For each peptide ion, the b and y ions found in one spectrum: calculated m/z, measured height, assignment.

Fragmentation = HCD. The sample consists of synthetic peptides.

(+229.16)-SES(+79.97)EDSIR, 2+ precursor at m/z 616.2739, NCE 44
175.119 = 1.00 <y1>
288.203 = 0.11 <y2>
317.202 = 0.13 <b1>
375.235 = 0.66 <y3>
446.245 = 0.17 <b2>
490.262 = 0.12 <y4>

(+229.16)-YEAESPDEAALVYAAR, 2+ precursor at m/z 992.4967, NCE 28
175.119 = 0.86 <y1>
317.193 = 0.21 <y3>
393.234 = 0.63 <b1>
480.257 = 0.28 <y4>
522.276 = 1.00 <b2>
579.325 = 0.08 <y5>
593.313 = 0.50 <b3>
722.356 = 0.98 <b4>
809.388 = 0.78 <b5>
834.483 = 0.31 <y8>
963.526 = 0.95 <y9>
1021.468 = 0.43 <b7>
1078.553 = 0.07 <y10>
1150.510 = 0.13 <b8>
1175.605 = 0.55 <y11>
1221.547 = 0.13 <b9>
1262.638 = 0.42 <y12>
1292.584 = 0.21 <b10>
1391.680 = 0.16 <y13>
1405.668 = 0.10 <b11>
1462.717 = 0.23 <y14>
1504.737 = 0.08 <b12>
1591.760 = 0.12 <y15>
1809.874 = 0.11 <b15>

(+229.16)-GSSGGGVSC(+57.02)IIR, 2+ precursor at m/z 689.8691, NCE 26
175.119 = 1.00 <y1>
287.192 = 0.17 <b1>
288.203 = 0.12 <y2>
374.224 = 0.20 <b2>
461.256 = 0.22 <b3>
518.277 = 0.13 <b4>
575.299 = 0.07 <b5>
632.320 = 0.12 <b6>
648.350 = 0.12 <y5>
731.389 = 0.33 <b7>
818.421 = 0.23 <b8>
861.461 = 0.09 <y8>
918.483 = 0.21 <y9>
978.451 = 0.37 <b9>
1005.515 = 0.22 <y10>
1091.535 = 0.51 <b10>
1092.547 = 0.40 <y11>
1204.619 = 0.56 <b11>

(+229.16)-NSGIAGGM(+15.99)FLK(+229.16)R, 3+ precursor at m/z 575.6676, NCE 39
175.119 = 1.00 <y1>
266.692 = 0.11 <y2 2+>
323.234 = 0.09 <y3 2+>
344.213 = 0.48 <b1>
396.768 = 0.39 <y4 2+>
431.245 = 0.27 <b2>
488.267 = 0.84 <b3>
527.307 = 0.05 <y7 2+>
532.377 = 0.07 <y2>
562.826 = 0.07 <y8 2+>
601.351 = 0.86 <b4>
645.461 = 0.05 <y3>
647.879 = 0.02 <y10 2+>
672.388 = 0.43 <b5>
691.395 = 0.05 <y11 2+>
729.409 = 0.23 <b6>
775.942 = 0.09 <b11 2+>
786.431 = 0.64 <b7>
792.529 = 0.05 <y4>
933.466 = 0.05 <b8>

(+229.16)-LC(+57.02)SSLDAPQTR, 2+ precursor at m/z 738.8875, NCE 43
175.119 = 0.27 <y1>
276.167 = 0.07 <y2>
343.254 = 0.21 <b1>
404.225 = 0.02 <y3>
501.278 = 0.17 <y4>
503.285 = 0.11 <b2>
572.315 = 1.00 <y5>
590.317 = 0.08 <b3>
677.349 = 0.17 <b4>
687.342 = 0.03 <y6>
790.433 = 0.04 <b5>
800.426 = 0.01 <y7>
887.458 = 0.03 <y8>
905.460 = 0.37 <b6>
974.490 = 0.03 <y9>
976.497 = 0.07 <b7>
1134.521 = 0.04 <y10>

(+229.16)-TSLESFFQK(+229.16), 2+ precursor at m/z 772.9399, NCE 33
331.218 = 0.75 <b1>
376.276 = 1.00 <y1>
418.250 = 0.51 <b2>
504.334 = 0.59 <y2>
531.334 = 0.47 <b3>
651.403 = 0.66 <y3>
660.377 = 0.99 <b4>
747.409 = 0.54 <b5>
798.471 = 0.36 <y4>
885.503 = 0.77 <y5>
894.477 = 0.49 <b6>
1014.546 = 0.47 <y6>
1041.545 = 0.38 <b7>
1127.630 = 0.22 <y7>
1169.604 = 0.29 <b8>
1214.662 = 0.45 <y8>

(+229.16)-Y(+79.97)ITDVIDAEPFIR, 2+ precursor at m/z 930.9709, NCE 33
175.119 = 0.36 <y1>
288.203 = 0.07 <y2>
473.200 = 0.37 <b1>
532.324 = 0.94 <y4>
586.284 = 0.17 <b2>
661.367 = 0.09 <y5>
687.332 = 0.09 <b3>
732.404 = 1.00 <y6>
802.359 = 0.67 <b4>
847.431 = 0.16 <y7>
901.427 = 0.28 <b5>
960.515 = 0.14 <y8>
1014.511 = 0.19 <b6>
1059.583 = 0.41 <y9>
1129.538 = 0.71 <b7>
1174.610 = 0.13 <y10>
1200.575 = 0.11 <b8>
1275.658 = 0.14 <y11>
1329.618 = 0.43 <b9>
1388.742 = 0.13 <y12>
1686.823 = 0.05 <b12>

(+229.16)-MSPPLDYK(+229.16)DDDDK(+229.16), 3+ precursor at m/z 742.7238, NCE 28
361.211 = 0.24 <b1>
376.276 = 0.34 <y1>
448.243 = 0.30 <b2>
491.303 = 0.20 <y2>
597.324 = 0.03 <y6 2+>
606.330 = 0.16 <y3>
678.856 = 1.00 <y7 2+>
695.894 = 0.06 <b8 2+>
721.357 = 0.13 <y4>
736.369 = 0.08 <y8 2+>
753.407 = 0.24 <b9 2+>
755.432 = 0.02 <b5>
810.921 = 0.19 <b10 2+>
836.383 = 0.05 <y5>
841.438 = 0.07 <y10 2+>
868.434 = 0.24 <b11 2+>
870.459 = 0.33 <b6>
889.964 = 0.33 <y11 2+>
925.948 = 0.24 <b12 2+>
933.480 = 0.21 <y12 2+>